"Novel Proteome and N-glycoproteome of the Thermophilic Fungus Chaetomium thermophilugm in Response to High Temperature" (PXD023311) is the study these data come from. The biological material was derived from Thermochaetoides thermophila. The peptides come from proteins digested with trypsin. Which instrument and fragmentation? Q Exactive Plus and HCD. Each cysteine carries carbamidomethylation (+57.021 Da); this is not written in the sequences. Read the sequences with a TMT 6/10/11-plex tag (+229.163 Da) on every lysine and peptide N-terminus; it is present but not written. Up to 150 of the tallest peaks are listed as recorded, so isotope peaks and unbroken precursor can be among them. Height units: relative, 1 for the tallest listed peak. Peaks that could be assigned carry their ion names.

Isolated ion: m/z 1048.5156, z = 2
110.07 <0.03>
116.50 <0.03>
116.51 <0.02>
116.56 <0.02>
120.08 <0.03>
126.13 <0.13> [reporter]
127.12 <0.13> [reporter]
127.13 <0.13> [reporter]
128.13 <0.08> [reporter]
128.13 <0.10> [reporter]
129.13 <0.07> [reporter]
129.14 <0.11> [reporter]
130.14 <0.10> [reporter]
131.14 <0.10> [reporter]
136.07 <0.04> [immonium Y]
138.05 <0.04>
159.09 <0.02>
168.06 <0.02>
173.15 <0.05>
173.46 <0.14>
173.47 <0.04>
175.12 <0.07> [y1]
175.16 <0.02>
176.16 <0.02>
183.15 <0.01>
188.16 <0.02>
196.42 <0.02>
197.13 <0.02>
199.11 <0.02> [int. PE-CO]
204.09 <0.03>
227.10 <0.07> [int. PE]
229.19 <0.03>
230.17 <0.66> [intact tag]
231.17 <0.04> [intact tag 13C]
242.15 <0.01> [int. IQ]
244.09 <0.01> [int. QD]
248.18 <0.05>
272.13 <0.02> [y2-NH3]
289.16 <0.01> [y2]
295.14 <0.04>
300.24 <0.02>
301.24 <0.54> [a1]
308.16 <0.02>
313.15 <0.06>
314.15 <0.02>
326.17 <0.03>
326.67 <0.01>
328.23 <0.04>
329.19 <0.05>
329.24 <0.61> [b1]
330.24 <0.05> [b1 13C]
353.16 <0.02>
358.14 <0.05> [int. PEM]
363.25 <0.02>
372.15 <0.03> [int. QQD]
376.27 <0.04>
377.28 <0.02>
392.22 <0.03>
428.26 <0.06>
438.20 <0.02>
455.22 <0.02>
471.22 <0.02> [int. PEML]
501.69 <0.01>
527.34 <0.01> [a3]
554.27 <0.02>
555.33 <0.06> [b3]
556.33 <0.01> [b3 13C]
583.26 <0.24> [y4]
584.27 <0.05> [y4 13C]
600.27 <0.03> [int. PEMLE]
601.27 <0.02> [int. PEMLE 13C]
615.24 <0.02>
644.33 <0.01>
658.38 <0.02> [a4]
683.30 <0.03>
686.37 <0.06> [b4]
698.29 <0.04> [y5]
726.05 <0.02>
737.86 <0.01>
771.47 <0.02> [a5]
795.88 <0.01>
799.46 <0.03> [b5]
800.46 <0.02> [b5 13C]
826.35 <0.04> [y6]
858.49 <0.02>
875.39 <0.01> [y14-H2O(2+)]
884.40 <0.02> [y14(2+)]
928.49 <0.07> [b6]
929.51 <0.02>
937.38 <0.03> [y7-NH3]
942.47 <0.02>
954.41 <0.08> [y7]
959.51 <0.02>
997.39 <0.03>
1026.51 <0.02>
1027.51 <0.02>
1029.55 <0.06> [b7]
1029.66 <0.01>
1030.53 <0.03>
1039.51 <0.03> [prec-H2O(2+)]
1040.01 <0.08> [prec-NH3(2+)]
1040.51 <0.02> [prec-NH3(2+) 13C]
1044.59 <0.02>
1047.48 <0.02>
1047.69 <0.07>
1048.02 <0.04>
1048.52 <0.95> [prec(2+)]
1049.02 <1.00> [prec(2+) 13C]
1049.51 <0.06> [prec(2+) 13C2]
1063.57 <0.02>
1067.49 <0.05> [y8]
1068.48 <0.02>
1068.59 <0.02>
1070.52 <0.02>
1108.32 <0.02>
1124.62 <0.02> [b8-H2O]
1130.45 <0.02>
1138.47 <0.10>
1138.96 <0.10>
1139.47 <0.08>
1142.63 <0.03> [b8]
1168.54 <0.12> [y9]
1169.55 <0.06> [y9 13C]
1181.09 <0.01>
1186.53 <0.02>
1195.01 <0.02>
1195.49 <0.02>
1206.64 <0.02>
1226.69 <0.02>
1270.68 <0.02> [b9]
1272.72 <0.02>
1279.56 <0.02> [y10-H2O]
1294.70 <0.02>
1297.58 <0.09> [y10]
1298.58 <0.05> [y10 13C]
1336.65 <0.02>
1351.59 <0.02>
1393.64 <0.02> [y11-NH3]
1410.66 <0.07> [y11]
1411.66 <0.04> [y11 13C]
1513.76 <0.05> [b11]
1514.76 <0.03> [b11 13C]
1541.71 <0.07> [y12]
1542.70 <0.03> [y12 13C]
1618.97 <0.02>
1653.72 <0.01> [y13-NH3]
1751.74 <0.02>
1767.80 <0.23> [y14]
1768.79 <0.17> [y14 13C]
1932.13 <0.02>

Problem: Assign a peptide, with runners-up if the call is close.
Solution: VPEMLETIQQDMYNR [near certain, 99%]

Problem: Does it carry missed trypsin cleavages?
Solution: No missed sites.

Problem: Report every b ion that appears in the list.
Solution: b1, b3, b4, b5, b6, b7, b8, b9 and b11.